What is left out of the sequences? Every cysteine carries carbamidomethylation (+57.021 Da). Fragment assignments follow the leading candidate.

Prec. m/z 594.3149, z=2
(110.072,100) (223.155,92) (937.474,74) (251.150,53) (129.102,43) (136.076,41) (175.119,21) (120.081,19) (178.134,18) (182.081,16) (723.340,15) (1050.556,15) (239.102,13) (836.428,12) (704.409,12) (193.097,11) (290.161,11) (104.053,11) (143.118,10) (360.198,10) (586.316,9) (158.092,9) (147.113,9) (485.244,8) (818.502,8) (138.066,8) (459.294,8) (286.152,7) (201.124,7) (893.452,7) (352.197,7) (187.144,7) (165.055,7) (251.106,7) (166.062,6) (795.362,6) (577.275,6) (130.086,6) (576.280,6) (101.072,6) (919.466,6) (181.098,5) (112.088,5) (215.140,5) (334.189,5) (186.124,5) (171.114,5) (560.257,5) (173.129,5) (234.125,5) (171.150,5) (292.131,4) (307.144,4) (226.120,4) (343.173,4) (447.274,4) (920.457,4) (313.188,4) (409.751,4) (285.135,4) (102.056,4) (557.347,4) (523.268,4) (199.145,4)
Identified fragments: 175.119 y1, 360.198 y3, 576.280 y5, 723.340 y6, 836.428 y7, 937.474 y8, 1050.556 y9, 251.150 b2, 352.197 b3, 158.092 y1-NH3, 343.173 y3-NH3, 919.466 y8-H2O, 334.189 b3-H2O, 447.274 b4-H2O, 223.155 a2, 187.144 internal IT-CO, 215.140 internal IT, 101.072 imm(Q), 102.056 imm(E), 110.072 imm(H), 112.088 imm(R-NH3), 120.081 imm(F)
Suggested sequence: HITIFSEQGR (confidence 0.99)
PTMs: none; Elemental formula: C52H82N16O16; Calculated monoisotopic mass: 1186.6095 Da; Explained intensity: 56%; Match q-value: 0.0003; Order not fixed by the main ion series: S6-E7, Q8-G9

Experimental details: Species of origin: Neurospora crassa. Sample details: strain: FGSC 2489; genotype: wild type; medium: Vogel's salts, pre-grown on 2% sucrose; treatment: glucomannodextrins; dose: 2 mM; time: 2 minute. The proteins were cleaved with trypsin. The instrument was Q Exactive.